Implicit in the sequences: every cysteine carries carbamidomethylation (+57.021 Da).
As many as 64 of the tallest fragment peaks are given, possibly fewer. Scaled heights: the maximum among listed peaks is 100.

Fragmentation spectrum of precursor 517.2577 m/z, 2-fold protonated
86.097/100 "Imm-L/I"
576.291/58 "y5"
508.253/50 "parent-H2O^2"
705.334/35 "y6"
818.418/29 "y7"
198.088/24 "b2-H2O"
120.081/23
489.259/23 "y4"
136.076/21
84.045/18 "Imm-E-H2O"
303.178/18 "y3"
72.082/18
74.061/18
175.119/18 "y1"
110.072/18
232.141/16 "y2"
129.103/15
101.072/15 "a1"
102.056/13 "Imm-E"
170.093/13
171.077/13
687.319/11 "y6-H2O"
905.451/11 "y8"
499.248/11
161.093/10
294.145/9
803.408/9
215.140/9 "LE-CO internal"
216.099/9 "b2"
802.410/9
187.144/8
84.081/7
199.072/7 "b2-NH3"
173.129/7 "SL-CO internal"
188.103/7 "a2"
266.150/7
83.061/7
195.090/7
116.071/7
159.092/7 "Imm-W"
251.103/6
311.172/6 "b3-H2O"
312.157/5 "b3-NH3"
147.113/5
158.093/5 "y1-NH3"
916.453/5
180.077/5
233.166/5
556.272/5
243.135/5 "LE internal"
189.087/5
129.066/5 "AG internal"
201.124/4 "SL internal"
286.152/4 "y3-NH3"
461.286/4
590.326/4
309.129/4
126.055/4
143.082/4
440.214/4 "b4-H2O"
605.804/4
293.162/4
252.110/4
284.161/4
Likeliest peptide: QSLESWAGR
Match confidence: 99%
Competing matches: none close
Monoisotopic mass: 1032.4989 Da; Precursor mass error: +1.9 ppm; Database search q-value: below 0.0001; Protein match: DNA-directed RNA polymerase III subunit RPC6 (FUG_LOCUS258138, A0A4E9DIG0); Measured neutral mass: 1032.501 Da

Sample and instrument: Species of origin: Fusarium graminearum. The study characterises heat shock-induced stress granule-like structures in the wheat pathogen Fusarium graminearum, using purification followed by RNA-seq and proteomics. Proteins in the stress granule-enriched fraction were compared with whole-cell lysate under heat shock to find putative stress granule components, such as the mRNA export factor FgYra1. Experimental condition: extract: stress granule-enriched fraction. The sample was digested using trypsin. The measurements were made on Q Exactive.